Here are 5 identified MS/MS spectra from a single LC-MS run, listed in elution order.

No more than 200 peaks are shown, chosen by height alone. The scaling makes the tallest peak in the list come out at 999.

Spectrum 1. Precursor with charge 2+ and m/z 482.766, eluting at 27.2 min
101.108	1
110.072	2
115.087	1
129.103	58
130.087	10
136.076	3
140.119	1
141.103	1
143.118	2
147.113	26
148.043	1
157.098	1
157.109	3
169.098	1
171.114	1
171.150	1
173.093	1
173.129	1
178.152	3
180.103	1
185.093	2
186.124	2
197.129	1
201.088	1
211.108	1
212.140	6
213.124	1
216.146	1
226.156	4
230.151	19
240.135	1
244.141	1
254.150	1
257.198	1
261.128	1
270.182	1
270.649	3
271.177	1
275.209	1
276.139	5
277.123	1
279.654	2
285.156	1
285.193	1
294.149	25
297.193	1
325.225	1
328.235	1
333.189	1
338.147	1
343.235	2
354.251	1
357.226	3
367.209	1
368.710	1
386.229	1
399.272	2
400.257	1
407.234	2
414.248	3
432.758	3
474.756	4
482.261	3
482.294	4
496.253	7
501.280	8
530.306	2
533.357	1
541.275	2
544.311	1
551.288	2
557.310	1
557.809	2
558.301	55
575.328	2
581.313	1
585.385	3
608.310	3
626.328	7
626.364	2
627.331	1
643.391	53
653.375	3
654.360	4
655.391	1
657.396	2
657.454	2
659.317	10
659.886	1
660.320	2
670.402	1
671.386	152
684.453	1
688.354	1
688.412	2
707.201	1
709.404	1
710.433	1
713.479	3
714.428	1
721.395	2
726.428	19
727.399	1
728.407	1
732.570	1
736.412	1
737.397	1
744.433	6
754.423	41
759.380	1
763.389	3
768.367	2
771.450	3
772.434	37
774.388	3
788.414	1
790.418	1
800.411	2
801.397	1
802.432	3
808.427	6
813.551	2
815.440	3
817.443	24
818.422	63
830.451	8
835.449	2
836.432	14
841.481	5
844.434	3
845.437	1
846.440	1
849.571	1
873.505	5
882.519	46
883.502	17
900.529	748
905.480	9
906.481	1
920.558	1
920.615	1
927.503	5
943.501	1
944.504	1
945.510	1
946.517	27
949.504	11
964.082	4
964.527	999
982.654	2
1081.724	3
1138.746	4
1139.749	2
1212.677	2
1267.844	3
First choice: RSLGEKM(+15.99)K
Estimated probability: 0.85
Could also be: KKREEM(+15.99)K [0.10]
More than one peptide fits the precursor and some of the fragments.
Bonds covered: 6 of 7
Taxon: Homo sapiens
Interpreted peaks, assuming the first: 147.113 y1, 294.149 y2, 551.288 y4, 608.310 y5, 721.395 y6, 808.427 y7, 244.141 b2, 357.226 b3, 414.248 b4, 671.386 b6, 818.422 b7, 129.103 y1-H2O, 130.087 y1-NH3, 230.151 y2-CH4SO, 276.139 y2-H2O, 277.123 y2-NH3, 544.311 y5-CH4SO, 657.396 y6-CH4SO, 790.418 y7-H2O, 653.375 b6-H2O, 654.360 b6-NH3, 754.423 b7-CH4SO, 800.411 b7-H2O, 801.397 b7-NH3, 216.146 a2, 643.391 a6, 964.527 precursor, 101.108 immonium K

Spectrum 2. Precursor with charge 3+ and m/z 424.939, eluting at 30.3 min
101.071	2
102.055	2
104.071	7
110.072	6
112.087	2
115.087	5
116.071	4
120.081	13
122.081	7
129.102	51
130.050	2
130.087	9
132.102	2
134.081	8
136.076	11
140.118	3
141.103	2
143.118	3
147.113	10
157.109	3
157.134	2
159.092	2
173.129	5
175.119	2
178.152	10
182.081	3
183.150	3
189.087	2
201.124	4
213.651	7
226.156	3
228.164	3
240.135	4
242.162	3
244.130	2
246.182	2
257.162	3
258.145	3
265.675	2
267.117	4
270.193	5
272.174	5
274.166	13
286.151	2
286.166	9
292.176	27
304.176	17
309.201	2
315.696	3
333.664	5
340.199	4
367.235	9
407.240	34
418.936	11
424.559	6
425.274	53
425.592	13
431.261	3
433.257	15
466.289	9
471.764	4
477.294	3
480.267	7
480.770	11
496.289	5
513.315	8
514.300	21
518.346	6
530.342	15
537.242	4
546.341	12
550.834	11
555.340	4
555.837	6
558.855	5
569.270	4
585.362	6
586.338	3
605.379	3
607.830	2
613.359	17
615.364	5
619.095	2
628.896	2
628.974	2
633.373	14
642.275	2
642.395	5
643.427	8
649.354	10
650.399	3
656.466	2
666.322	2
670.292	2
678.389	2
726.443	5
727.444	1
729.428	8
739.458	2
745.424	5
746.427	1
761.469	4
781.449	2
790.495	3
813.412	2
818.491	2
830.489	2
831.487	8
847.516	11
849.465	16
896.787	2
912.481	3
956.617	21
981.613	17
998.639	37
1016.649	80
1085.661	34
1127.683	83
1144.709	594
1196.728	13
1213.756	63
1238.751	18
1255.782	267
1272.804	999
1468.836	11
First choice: RLRGFLVRQK
Estimated probability: 0.90
Bonds covered: 8 of 9
Taxon: Homo sapiens
Interpreted peaks: 147.113 y1, 530.342 y4, 265.675 y4++, 643.427 y5, 790.495 y6, 847.516 y7, 558.855 y9++, 270.193 b2, 213.651 b3++, 242.162 b4++, 315.696 b5++, 998.639 b8, 129.102 y1-H2O, 130.087 y1-NH3, 258.145 y2-NH3, 513.315 y4-NH3, 257.162 y4-NH3++, 830.489 y7-NH3, 466.289 b4-NH3, 613.359 b5-NH3, 726.443 b6-NH3, 981.613 b8-NH3, 555.340 b9-NH3++, 418.936 precursor-H2O+++, 1272.804 precursor, 101.071 immonium Q, 112.087 immonium R-NH3, 120.081 immonium F, 727.444 b6-NH3 isotope

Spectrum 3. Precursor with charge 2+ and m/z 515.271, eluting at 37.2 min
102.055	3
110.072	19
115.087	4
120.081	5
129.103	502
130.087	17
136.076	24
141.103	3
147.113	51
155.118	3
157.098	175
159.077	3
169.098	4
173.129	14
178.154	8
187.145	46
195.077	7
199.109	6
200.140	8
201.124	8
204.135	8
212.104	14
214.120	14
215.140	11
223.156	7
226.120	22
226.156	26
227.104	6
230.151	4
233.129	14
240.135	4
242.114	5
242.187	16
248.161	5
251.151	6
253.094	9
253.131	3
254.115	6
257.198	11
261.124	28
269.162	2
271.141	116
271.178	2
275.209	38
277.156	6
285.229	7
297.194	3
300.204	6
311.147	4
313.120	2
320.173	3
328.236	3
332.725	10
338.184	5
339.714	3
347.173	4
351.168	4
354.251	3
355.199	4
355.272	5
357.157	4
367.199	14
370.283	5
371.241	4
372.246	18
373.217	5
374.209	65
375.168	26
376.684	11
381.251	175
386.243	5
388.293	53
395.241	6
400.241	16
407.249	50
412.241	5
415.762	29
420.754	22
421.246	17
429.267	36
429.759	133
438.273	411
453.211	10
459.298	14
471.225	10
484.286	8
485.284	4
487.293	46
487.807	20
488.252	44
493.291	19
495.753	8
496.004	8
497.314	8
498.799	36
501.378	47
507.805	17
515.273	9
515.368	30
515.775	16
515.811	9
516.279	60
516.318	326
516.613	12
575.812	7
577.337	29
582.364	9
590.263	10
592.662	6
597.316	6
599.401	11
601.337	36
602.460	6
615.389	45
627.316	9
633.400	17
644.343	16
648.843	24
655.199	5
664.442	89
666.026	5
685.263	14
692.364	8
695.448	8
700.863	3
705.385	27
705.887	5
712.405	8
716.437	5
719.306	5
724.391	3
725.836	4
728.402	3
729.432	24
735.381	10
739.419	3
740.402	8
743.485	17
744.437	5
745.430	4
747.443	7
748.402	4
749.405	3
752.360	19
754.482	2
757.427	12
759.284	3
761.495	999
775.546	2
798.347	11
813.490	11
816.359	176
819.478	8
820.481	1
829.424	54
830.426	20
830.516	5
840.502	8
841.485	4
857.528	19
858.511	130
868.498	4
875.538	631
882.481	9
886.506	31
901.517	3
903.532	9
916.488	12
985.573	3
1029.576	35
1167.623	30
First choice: SLHDPLYGK
Estimated probability: 0.90
Bonds covered: 6 of 8
Taxon: Homo sapiens
Interpreted peaks: 147.113 y1, 204.135 y2, 367.199 y3, 577.337 y5, 692.364 y6, 829.424 y7, 201.124 b2, 338.184 b3, 453.211 b4, 129.103 y1-H2O, 130.087 y1-NH3, 320.173 b3-H2O, 173.129 a2, 515.273 precursor++, 110.072 immonium H, 136.076 immonium Y, 830.426 y7 isotope

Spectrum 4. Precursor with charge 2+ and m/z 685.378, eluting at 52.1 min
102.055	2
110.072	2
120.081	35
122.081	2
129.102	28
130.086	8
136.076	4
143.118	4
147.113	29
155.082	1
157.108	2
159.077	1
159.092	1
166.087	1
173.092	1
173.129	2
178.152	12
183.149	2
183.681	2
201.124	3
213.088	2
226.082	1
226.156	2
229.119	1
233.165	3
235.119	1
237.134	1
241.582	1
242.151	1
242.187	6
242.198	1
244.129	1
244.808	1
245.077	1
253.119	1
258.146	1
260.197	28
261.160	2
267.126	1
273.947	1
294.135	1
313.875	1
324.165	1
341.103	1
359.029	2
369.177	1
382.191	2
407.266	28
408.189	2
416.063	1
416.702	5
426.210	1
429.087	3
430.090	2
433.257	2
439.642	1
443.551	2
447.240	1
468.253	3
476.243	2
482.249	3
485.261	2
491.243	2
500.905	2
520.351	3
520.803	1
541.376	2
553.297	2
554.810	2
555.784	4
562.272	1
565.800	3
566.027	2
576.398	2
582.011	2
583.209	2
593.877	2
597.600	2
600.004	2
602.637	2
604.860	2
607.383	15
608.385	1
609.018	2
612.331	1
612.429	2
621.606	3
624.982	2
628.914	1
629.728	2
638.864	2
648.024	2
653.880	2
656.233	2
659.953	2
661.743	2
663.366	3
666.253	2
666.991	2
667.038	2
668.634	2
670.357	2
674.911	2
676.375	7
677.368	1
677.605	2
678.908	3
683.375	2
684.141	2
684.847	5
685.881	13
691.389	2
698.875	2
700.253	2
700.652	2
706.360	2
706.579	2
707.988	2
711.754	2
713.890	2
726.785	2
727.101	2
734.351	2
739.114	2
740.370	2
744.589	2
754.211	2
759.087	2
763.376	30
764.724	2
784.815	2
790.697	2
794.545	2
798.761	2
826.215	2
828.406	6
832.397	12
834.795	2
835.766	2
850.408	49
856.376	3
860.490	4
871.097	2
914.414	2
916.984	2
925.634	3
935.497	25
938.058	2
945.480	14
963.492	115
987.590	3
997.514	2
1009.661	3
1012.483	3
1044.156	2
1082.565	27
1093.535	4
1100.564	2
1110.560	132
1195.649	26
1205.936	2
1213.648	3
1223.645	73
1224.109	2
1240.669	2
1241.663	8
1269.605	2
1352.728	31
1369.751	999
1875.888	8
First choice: RLYTNDSIFLK
Estimated probability: 0.99
Bonds covered: 8 of 10
Taxon: Homo sapiens
Interpreted peaks: 147.113 y1, 260.197 y2, 407.266 y3, 520.351 y4, 607.383 y5, 1100.564 y9, 1213.648 y10, 433.257 b3, 763.376 b6, 382.191 b6++, 850.408 b7, 963.492 b8, 482.249 b8++, 1110.560 b9, 555.784 b9++, 1223.645 b10, 612.331 b10++, 129.102 y1-H2O, 130.086 y1-NH3, 242.187 y2-H2O, 1195.649 y10-H2O, 832.397 b7-H2O, 416.702 b7-H2O++, 945.480 b8-H2O, 1093.535 b9-NH3, 242.198 a2, 935.497 a8, 1082.565 a9, 676.375 precursor-H2O++, 1369.751 precursor, 120.081 immonium F, 136.076 immonium Y, 608.385 y5 isotope

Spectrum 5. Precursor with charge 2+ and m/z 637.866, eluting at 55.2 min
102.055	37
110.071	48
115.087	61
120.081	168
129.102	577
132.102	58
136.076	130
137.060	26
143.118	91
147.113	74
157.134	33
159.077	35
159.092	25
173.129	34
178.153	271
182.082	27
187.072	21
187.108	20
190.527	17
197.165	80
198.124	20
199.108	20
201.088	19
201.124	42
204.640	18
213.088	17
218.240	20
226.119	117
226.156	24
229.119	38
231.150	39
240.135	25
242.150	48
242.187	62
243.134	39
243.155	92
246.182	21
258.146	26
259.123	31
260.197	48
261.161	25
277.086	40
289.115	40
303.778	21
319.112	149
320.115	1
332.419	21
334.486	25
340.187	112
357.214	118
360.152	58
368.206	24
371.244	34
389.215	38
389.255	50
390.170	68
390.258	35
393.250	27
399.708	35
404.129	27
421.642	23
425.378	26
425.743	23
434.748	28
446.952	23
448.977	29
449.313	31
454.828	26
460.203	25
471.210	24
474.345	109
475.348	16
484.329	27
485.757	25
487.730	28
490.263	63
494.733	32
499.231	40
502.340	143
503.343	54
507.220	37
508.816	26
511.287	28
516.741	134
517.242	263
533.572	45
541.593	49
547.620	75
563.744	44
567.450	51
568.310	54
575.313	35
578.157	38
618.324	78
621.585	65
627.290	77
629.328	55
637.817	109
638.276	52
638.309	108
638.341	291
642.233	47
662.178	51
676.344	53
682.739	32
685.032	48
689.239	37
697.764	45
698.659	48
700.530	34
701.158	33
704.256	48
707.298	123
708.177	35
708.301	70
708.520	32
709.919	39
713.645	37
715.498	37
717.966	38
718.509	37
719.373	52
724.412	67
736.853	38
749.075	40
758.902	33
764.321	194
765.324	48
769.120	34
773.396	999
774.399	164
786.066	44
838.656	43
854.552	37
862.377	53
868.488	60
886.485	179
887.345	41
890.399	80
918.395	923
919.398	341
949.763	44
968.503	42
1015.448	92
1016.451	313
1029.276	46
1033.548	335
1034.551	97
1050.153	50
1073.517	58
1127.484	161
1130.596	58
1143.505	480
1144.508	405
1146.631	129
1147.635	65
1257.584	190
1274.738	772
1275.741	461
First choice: KLFIPWTNQK
Estimated probability: 0.99
Bonds covered: 8 of 9
Taxon: Homo sapiens
Interpreted peaks: 147.113 y1, 389.215 y3, 490.263 y4, 676.344 y5, 773.396 y6, 886.485 y7, 1033.548 y8, 1146.631 y9, 242.187 b2, 389.255 b3, 502.340 b4, 129.102 y1-H2O, 258.146 y2-NH3, 371.244 b3-H2O, 484.329 b4-H2O, 474.345 a4, 499.231 int PWTN, 627.290 int PWTNQ, 120.081 immonium F, 159.092 immonium W, 475.348 a4 isotope, 503.343 b4 isotope, 774.399 y6 isotope, 1034.551 y8 isotope, 1147.635 y9 isotope

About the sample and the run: Taxon: Homo sapiens. Sample conditions: strain: ECN90 beta-cell line; material: pancreatic beta cells; treatment: interferon-alpha; fraction: odd HPLC fractions pool. Protease treatment was omitted before the peptides were measured. MS instrument: Q Exactive HF.